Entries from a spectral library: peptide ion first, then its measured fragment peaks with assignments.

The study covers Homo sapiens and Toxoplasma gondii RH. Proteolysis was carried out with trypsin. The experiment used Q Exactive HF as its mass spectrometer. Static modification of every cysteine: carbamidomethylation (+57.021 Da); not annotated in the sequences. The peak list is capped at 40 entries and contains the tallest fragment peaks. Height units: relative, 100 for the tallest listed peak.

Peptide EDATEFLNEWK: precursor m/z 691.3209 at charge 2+
120.081	19	imm(F)
129.103	16	y1-H2O
136.076	15	?
147.113	13	y1
175.120	18	?
333.193	27	y2
381.141	17	?
399.153	13	b4-H2O
428.252	13	?
444.227	20	y3-H2O
510.184	17	?
516.063	13	?
559.255	17	y4-NH3
576.281	37	y4
662.325	13	?
671.322	30	?
680.850	33	?
716.370	27	?
733.367	15	?
747.429	13	?
761.409	20	?
767.520	18	?
786.346	19	?
800.383	14	?
817.433	15	?
836.434	95	y6
843.439	13	?
883.436	42	?
885.424	21	?
899.431	58	?
908.462	22	?
947.455	35	?
961.431	29	?
965.475	100	y7
970.460	22	?
1002.383	24	?
1009.511	19	?
1066.518	67	y8
1138.561	54	?
1154.582	68	?
P(correct): 0.99

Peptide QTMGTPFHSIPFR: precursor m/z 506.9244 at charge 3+
110.072	6	imm(H)
120.081	10	imm(F)
129.103	9	?
136.076	8	?
171.150	6	?
175.120	13	y1
197.129	5	?
201.124	9	?
288.204	5	?
378.712	9	y6^2
387.273	10	?
419.242	8	y3
458.295	9	?
474.271	10	?
483.204	5	?
497.807	10	?
500.772	7	y8^2
524.335	12	?
529.349	24	?
575.332	6	?
585.302	11	?
587.355	28	?
602.348	7	?
619.361	37	y5
658.390	37	?
702.379	36	?
722.368	6	?
745.331	7	b7-H2O
756.419	35	y6
771.474	72	?
778.410	15	?
785.419	14	?
793.404	7	?
797.427	17	?
815.466	100	?
849.467	5	?
884.563	5	?
903.479	14	y7
914.521	12	?
1000.536	23	y8
P(correct): 0.99

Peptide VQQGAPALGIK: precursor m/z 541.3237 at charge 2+
117.103	4	?
211.107	8	b2-NH3
228.135	10	b2
297.120	7	?
317.219	11	y3
339.204	12	PALG internal
408.187	11	?
418.755	8	?
424.292	5	?
430.303	12	y4
452.290	6	PALGI internal
460.240	6	?
467.261	5	?
474.271	5	?
482.786	20	?
578.297	12	?
598.394	89	y6
619.318	4	?
631.309	12	?
646.366	5	?
669.430	14	y7
702.341	27	?
705.360	12	?
708.393	6	?
711.354	12	?
726.452	78	y8
783.346	5	?
800.440	7	?
806.395	5	?
832.468	14	?
837.487	100	y9-NH3
840.397	13	?
842.478	5	?
854.509	43	y9
911.436	26	?
930.487	11	?
965.546	38	y10-NH3
969.510	6	?
984.493	5	?
1010.502	9	?
P(correct): 0.99

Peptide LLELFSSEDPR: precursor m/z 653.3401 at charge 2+
136.076	3	?
175.119	5	y1
185.165	5	?
199.181	8	a2
213.160	5	?
215.139	3	?
243.134	3	?
272.172	31	y2
288.204	4	?
356.219	7	b3
488.285	6	?
495.766	5	?
541.292	6	?
596.280	5	?
605.289	5	?
651.348	25	?
666.303	5	?
690.306	12	y6
737.386	7	?
750.358	5	?
753.399	6	?
760.377	6	?
764.433	34	?
782.363	6	?
785.383	3	?
833.409	5	?
837.374	25	y7
847.405	19	?
850.458	4	?
875.465	5	?
882.431	11	?
893.473	29	?
902.389	5	?
950.457	14	y8
965.491	19	?
990.527	100	?
1047.545	8	?
1079.507	25	y9
1082.551	14	?
1091.569	29	?
P(correct): 0.99